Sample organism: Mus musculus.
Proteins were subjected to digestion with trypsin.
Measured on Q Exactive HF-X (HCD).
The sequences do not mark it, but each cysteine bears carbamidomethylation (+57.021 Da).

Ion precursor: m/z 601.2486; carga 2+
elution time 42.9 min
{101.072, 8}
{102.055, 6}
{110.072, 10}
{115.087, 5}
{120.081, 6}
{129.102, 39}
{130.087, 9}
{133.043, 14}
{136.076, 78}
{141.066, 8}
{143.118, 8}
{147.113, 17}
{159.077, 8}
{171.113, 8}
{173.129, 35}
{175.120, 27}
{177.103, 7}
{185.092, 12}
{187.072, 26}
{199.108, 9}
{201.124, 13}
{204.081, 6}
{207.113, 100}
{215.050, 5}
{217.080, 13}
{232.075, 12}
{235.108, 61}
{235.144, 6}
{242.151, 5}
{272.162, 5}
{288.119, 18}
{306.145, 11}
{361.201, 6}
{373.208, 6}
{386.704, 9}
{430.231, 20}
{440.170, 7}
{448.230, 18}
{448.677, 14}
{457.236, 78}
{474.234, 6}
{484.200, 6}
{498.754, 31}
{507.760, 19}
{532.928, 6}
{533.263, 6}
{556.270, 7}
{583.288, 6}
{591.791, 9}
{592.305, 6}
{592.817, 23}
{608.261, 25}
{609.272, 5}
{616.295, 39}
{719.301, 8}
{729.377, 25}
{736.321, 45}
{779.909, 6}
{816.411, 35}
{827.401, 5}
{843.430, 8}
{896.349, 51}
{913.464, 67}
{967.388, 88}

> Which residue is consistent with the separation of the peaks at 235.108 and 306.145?
The residue mass of alanine (A) is 71.037, which matches the gap of 71.037.

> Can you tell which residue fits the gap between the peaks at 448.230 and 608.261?
The spacing of 160.031 matches cysteine (C) with carbamidomethylation, whose residue mass is 160.031.

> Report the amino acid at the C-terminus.
Arginine, symbol R.

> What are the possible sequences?
* AYACQCSWR - almost certain, 99%

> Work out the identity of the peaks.
m/z 101.072: Q immonium
m/z 133.043: C(cam) immonium
m/z 136.076: Y immonium
m/z 175.120: y(1)
m/z 204.081: internal AC-CO
m/z 207.113: a(2)
m/z 232.075: internal AC
m/z 235.108: b(2)
m/z 306.145: b(3)
m/z 361.201: y(2)
m/z 440.170: y(6)-NH3^2+
m/z 448.230: y(3)
m/z 448.677: y(6)^2+
m/z 484.200: y(7)^2+
m/z 608.261: y(4)
m/z 719.301: y(5)-NH3
m/z 736.321: y(5)
m/z 896.349: y(6)
m/z 967.388: y(7)

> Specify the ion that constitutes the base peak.
The identity of the m/z 207.113 peak is a(2): the first 2 residues (AY), charge 1+, minus CO.

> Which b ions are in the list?
b2 and b3.

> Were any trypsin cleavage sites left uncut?
No site was missed.

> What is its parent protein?
Cilia- and flagella-associated protein 418 (Cfap418, Q3UJP5), residues 180 to 188.